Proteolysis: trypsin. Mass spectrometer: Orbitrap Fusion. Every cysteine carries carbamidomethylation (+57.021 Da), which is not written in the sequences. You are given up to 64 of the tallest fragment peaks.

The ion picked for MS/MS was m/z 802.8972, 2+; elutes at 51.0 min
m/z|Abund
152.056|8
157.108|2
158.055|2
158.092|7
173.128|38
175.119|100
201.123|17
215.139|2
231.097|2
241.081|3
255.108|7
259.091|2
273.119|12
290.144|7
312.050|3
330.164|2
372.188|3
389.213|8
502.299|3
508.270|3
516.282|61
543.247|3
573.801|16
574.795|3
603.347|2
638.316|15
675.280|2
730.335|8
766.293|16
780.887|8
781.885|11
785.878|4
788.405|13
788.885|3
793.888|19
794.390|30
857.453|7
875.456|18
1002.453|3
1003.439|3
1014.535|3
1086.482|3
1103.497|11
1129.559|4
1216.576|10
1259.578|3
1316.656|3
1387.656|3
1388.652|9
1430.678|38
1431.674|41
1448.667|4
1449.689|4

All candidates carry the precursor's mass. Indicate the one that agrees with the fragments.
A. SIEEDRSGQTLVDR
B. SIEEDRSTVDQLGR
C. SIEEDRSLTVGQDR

Selected: A, SIEEDRSGQTLVDR.

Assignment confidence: near certain
Peak labels:
175.119	y(1) +R
290.144	y(2) +D
389.213	y(3) +V
502.299	y(4) +L
603.347	y(5) +T
875.456	y(8) +SGQ
516.282	y(9)^2 +R
573.801	y(10)^2 +D
638.316	y(11)^2 +E
201.123	b(2) +SI
330.164	b(3) +E
730.335	b(6) +EDR
1002.453	b(9) +SGQ
1103.497	b(10) +T
1216.576	b(11) +L
1430.678	b(13) +VD
157.108	y(1)-18
158.092	y(1)-17
273.119	y(2)-17
372.188	y(3)-17
857.453	y(8)-18
1014.535	y(9)-17
1129.559	y(10)-17
1387.656	y(12)-17
543.247	b(10)-18^2
173.128	a(2)
793.888	prec-18^2
794.390	prec-17^2
215.139	internal TL
231.097	internal EE-28
241.081	internal EE-18
259.091	internal EE
1431.674	b(13) isotope